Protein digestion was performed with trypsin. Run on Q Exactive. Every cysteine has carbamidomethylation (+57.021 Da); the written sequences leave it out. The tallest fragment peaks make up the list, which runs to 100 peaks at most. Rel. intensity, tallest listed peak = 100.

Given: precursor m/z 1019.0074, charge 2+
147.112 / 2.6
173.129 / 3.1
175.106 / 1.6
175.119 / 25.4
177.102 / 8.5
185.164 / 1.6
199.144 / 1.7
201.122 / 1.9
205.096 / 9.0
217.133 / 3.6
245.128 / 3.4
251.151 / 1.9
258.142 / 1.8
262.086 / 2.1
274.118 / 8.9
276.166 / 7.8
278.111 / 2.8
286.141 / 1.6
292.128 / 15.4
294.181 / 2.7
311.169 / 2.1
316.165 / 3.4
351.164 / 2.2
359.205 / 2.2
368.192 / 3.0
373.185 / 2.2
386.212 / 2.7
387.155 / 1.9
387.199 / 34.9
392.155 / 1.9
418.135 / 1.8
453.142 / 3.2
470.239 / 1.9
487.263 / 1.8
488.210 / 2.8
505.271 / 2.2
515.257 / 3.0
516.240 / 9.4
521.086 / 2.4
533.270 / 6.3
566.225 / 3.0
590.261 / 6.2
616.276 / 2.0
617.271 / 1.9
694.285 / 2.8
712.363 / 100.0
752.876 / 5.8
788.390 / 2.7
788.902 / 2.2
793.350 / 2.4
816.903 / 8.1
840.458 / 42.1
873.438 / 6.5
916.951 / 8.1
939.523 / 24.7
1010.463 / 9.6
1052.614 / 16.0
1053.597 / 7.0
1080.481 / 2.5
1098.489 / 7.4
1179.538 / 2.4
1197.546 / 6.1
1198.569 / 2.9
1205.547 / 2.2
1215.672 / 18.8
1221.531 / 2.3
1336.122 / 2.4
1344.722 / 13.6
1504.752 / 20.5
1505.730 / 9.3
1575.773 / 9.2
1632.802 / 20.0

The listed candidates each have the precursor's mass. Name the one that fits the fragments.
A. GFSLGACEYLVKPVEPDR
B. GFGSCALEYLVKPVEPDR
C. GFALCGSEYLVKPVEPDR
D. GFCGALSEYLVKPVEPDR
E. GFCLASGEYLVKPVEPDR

Candidate A. The number of matched b and y ions is 22 for A, 13 for B, 13 for C, 13 for D and 13 for E.

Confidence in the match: 0.99
Ion assignments: y1 = 175.119, y3 = 387.199, y4 = 516.240, y6 = 712.363, y7 = 840.458, y8 = 939.523, y9 = 1052.614, y10 = 1215.672, y11 = 1344.722, y12 = 1504.752, y12²⁺ = 752.876, y13 = 1575.773, y13²⁺ = 788.390, y14 = 1632.802, y14²⁺ = 816.903, y15²⁺ = 873.438, y16²⁺ = 916.951, b2 = 205.096, b3 = 292.128, b6 = 533.270, b10 = 1098.489, b11 = 1197.546, b3-H2O = 274.118, b6-H2O = 515.257, b10-H2O = 1080.481, b11-H2O = 1179.538, a2 = 177.102, SL-CO internal = 173.129, SL internal = 201.122, SLG internal = 258.142, GACE internal = 418.135, CEY internal = 453.142, CEYL internal = 566.225